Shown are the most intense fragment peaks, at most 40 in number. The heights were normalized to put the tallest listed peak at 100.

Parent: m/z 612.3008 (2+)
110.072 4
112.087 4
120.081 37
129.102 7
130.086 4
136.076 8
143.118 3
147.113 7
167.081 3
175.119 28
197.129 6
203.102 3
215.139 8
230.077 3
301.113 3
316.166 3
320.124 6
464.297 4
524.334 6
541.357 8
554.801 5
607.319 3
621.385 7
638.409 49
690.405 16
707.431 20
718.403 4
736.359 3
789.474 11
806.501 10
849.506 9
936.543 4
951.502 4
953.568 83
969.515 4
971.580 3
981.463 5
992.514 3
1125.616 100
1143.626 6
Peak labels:
y_1+ 175.119
y_4+ 607.319
y_5+ 736.359
y_8+ 981.463
a_2+ 215.139
Imm-R-NH3 112.087
Leading candidate: ELSSAEIW[+3.9949]ER (prob. 35%)
Neutral mass: 1222.587 Da

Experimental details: The study covers Spodoptera frugiperda and Trichoplusia ni. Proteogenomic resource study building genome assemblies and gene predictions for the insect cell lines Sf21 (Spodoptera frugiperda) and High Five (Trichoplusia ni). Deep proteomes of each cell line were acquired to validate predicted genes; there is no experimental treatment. The protein sample was treated with trypsin for digestion. Fragment peaks have been charge-reduced to 1+ wherever their charge could be determined.